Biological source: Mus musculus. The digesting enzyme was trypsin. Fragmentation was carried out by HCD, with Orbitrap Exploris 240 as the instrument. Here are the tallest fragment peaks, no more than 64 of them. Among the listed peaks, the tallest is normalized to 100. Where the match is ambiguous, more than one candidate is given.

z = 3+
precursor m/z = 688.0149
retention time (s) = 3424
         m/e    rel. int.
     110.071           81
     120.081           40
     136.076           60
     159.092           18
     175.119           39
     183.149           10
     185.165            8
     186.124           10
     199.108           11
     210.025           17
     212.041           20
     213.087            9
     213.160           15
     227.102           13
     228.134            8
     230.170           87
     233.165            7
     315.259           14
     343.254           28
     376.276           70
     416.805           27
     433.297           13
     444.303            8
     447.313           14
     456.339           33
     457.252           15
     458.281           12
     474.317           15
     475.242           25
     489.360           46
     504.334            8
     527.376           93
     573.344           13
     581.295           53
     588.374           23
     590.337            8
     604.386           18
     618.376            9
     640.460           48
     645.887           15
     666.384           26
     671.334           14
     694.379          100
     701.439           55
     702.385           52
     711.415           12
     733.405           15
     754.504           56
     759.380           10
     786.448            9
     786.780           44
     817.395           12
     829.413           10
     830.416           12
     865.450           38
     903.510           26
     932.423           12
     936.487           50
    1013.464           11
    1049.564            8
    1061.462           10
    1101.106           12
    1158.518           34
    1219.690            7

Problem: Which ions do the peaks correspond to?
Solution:
b4: 694.379
tag ion: 230.170
H immonium: 110.071
Y immonium: 136.076
b3: 581.295
y1: 175.119
y9: 1158.518
a4: 666.384
y3: 475.242
y6: 817.395
y7: 932.423
y8: 1061.462

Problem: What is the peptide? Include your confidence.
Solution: [+229.1629]-YMGLPIPEDNLDHYR
Confidence: confident, 99%